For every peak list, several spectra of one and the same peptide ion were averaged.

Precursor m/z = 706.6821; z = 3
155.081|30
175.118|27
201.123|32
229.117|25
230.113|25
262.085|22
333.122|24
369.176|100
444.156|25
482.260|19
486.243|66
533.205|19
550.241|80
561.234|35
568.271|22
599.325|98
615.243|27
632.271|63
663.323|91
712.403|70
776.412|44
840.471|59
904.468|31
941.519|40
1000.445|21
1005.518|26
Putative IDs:
1. VEM(+15.99)NAAPGVDLTQLLNNM(+15.99)R: 0.99
Modifications: oxidation on M3 and oxidation on M18
Share of listed intensity explained: 98%
Protein: Keratin, type I cytoskeletal 10 (KRT10, P13645)
Residues: 304-322
Taxon: Homo sapiens
Assignments:
internal-PGVD 369.176
y5-CH4SO 599.325
y5 663.323
y4 550.241
y6-CH4SO 712.403
y4-CH4SO 486.243
b6 632.271
y7-CH4SO 840.471
y6 776.412
y8-CH4SO 941.519
b5 561.234
a2 201.123
y7 904.468
internal-PG 155.081
b6-NH3 615.243
y1 175.118
y8 1005.518
internal-TQ 230.113
b2 229.117
internal-M(+15.99)NA 333.122
internal-M(+15.99)N 262.085
b6-CH4SO 568.271
b10 1000.445
internal-PGVDL 482.260
y4-NH3 533.205

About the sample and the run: The specimen is from Homo sapiens. Fragmentation used: HCD.